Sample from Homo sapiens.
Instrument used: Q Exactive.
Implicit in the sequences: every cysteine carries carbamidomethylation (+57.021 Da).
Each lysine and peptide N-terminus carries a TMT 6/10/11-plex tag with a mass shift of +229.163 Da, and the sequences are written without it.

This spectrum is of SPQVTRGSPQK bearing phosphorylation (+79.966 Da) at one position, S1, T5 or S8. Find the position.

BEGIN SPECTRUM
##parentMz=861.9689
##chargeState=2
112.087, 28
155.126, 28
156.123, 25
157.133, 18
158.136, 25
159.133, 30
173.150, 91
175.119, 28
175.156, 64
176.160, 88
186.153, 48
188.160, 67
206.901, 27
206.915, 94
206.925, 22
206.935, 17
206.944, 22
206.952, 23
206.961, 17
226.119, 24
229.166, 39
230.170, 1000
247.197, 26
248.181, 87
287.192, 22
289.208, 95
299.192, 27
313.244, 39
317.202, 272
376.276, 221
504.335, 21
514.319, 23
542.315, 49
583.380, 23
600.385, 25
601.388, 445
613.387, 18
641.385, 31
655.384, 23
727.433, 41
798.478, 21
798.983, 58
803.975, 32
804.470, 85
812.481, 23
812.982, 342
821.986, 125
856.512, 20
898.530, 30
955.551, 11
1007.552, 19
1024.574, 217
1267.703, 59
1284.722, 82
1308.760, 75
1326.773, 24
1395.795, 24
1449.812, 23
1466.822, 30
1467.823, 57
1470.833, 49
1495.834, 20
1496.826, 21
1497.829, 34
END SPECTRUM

The site turns out to be S8: SPQVTRGS(ph)PQK. b6 at 898.530 and b7 at 955.551 will fit S8 but will not fit T5. Take b1 at 317.202, b4 at 641.385 and b6 at 898.530: this evidence fits S8 and not S1.

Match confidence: secure, 99%
Matched peaks:
* 112.087 = imm. R-NH3
* 230.170 = tag ion
* 289.208 = a1
* 317.202 = b1
* 376.276 = y1
* 504.335 = y2
* 514.319 = a3
* 542.315 = b3
* 583.380 = y3-H2O
* 601.388 = y3
* 613.387 = a4
* 641.385 = b4
* 727.433 = y5-H3PO4
* 812.982 = precursor-H3PO4++
* 898.530 = b6
* 955.551 = b7
* 1024.574 = b8-H3PO4
* 1308.760 = y10-H3PO4